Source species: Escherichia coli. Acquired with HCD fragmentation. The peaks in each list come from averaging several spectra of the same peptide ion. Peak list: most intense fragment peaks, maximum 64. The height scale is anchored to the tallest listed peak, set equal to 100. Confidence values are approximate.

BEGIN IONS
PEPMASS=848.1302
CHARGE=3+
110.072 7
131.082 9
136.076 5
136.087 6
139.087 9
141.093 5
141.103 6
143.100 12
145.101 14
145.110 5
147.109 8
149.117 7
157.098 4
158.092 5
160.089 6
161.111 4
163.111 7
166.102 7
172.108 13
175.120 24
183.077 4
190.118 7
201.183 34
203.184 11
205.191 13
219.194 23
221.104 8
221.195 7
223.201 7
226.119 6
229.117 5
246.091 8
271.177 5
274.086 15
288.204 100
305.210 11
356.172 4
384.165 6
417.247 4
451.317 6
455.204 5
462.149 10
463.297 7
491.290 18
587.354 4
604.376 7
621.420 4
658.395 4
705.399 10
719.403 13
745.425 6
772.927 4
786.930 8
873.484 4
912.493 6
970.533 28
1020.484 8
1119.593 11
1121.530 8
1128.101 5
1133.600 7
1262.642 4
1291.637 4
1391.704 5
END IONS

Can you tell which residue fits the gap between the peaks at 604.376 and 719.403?
The two peaks differ by 115.027; this matches aspartate (D), residue mass 115.027.

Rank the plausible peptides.
1) [+304.2054]-WIDK[+304.2054]EEYPQSAAIDLR (99%)

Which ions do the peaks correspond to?
288.20 → y_2
970.53 → y_9
175.12 → y_1
491.29 → b_1
719.40 → b_3
1119.59 → b_14-17^2+
305.21 → cleaved tag
705.40 → b_6^2+
786.93 → b_7^2+
1133.60 → y_10
463.30 → a_1
604.38 → b_2
745.43 → y_7
226.12 → internal-PQ
912.49 → y_13^2+
1391.70 → y_12
271.18 → y_2-17
136.08 → imm Y
1128.10 → b_14^2+
229.12 → internal-ID
158.09 → y_1-17
658.40 → y_6
1262.64 → y_11
587.35 → y_5
873.48 → y_8

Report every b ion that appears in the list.
b1, b2, b3, b6, b7 and b14.